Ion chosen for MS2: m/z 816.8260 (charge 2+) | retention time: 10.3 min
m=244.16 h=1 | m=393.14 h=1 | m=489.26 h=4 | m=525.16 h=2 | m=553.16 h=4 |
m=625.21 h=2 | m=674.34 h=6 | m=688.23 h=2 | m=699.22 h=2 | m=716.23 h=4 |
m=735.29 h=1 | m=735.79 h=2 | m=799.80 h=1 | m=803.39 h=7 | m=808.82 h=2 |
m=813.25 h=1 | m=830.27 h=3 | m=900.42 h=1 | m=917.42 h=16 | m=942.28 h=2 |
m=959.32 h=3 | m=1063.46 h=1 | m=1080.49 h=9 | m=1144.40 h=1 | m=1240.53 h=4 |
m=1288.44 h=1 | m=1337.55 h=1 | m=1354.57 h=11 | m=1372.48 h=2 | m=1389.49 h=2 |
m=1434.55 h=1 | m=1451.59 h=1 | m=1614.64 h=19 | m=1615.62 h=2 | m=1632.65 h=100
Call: YDNC(cam)YNEGQSGTPK - 99%
Molecular formula: C67H97N19O27S | Theoretical neutral mass: 1631.6522 Da | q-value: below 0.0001 | Organism: Periconia digitata | Measured neutral mass: 1631.637 Da | Residues the ladder does not order: G8-Q9, S10-G11, P13-K14
Identified fragments: 489.26 -> y5 | 674.34 -> y7 | 803.39 -> y8 | 917.42 -> y9 | 1080.49 -> y10 | 1240.53 -> y11 | 1354.57 -> y12 | 735.29 -> y13(2+) | 393.14 -> b3 | 553.16 -> b4 | 716.23 -> b5 | 830.27 -> b6 | 959.32 -> b7 | 1144.40 -> b9 | 1288.44 -> b11 | 1389.49 -> b12 | 1063.46 -> y10-17 | 1337.55 -> y12-17 | 1451.59 -> y13-18 | 813.25 -> b6-17 | 942.28 -> b7-17 | 1372.48 -> b12-17 | 688.23 -> a5 | 1632.65 -> prec

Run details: Species sampled: Periconia digitata. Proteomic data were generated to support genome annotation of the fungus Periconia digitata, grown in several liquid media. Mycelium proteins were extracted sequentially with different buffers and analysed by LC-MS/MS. Protein cleavage by trypsin. The instrument used was timsTOF Pro.